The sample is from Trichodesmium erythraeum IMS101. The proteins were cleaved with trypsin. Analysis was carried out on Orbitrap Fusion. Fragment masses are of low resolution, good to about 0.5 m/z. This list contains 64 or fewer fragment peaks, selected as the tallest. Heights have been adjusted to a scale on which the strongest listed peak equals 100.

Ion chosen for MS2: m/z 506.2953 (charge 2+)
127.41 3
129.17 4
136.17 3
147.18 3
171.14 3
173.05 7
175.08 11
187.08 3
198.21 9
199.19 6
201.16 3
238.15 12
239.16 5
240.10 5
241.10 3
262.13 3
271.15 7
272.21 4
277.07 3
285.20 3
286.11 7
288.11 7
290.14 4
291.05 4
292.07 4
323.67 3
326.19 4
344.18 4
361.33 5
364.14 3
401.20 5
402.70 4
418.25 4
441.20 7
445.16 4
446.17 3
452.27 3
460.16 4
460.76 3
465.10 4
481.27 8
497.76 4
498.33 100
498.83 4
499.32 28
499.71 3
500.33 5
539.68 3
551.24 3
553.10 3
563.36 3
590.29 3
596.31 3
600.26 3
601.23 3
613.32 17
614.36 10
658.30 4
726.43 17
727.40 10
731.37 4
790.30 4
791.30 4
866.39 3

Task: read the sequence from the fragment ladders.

Taking the precursor at m/z 506.2953 with its charge of 2+, we get a neutral mass of 1010.576 Da.

y ladder as read from the C-terminus, with water plus a proton (19.018) as the base:
y1 175.08: +156.06 = R
y2 288.11: +113.03 = L/I
y3 401.20: +113.09 = L/I
y4 498.33: +97.13 = P
y5 613.32: +114.99 = D
y6 726.43: +113.11 = L/I
Last y ion to MH+: 285.15 = a gap, perhaps E + R, or V + W

From the N-terminus, the b series, with one proton (1.007) as its origin:
b2 173.05: +172.04 = a gap, perhaps A + T, or D + G
b3 286.11: +113.06 = L/I

Partial sequence: [gap 172.04]LLDPLLR. Each L may be isoleucine.

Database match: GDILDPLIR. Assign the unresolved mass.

The gap of 172.04 is GD, calculated 172.048.
Peptide mass: 1010.576 Da (calculated).

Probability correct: 0.99
Ions assigned: 173.05 b2+, 175.08 y1+, 271.15 y2-NH3+, 286.11 b3+, 288.11 y2+, 401.20 y3+, 481.27 y4-NH3+, 498.33 y4+, 596.31 y5-NH3+, 613.32 y5+, 726.43 y6+, 727.40 y6+ iso1